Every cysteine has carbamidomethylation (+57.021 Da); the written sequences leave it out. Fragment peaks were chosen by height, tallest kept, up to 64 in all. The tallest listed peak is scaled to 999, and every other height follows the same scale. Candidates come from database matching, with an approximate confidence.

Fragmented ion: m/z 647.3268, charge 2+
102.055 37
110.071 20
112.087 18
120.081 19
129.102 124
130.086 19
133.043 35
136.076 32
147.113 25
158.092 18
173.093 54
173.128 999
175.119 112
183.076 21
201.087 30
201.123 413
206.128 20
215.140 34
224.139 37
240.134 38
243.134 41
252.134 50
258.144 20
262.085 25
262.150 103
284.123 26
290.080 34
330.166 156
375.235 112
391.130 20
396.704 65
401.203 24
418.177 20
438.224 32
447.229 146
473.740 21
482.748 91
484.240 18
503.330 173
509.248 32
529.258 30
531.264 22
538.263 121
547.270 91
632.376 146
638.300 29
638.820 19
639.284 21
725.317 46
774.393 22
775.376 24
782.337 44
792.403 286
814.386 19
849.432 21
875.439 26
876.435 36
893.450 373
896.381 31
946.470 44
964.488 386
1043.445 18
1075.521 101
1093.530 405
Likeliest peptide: SLEATCEKLSR
Confidence in the match: secure, 99%
Alternative assignments: -
Modified residues: only the fixed ones | Elemental formula: C52H92N16O20S | Monoisotopic mass: 1292.6395 Da | Precursor mass error: -0.3 ppm | Backbone bonds with an ion: 9 of 10 | Stretches of unproven order: S1-L2
Peaks accounted for:
175.119 → y1
262.150 → y2
375.235 → y3
503.330 → y4
632.376 → y5
792.403 → y6
396.704 → y6^2
893.450 → y7
447.229 → y7^2
964.488 → y8
482.748 → y8^2
1093.530 → y9
547.270 → y9^2
201.123 → b2
330.166 → b3
401.203 → b4
158.092 → y1-17
774.393 → y6-18
775.376 → y6-17
875.439 → y7-18
438.224 → y7-18^2
946.470 → y8-18
473.740 → y8-18^2
1075.521 → y9-18
538.263 → y9-18^2
484.240 → b5-18
173.128 → a2
173.093 → int. AT
183.076 → int. EA-18
201.087 → int. EA
215.140 → int. LE-28
240.134 → int. EK-18
243.134 → int. LE
258.144 → int. EK
262.085 → int. TC
290.080 → int. CE
391.130 → int. TCE
418.177 → int. CEK
102.055 → Imm-E
112.087 → Imm-R-17
133.043 → Imm-C(cam)

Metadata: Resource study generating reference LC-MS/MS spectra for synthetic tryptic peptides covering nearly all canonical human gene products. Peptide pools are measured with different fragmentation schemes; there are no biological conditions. Sample conditions: run type: standard. Precursor fragmentation: HCD. Material: synthetic peptides.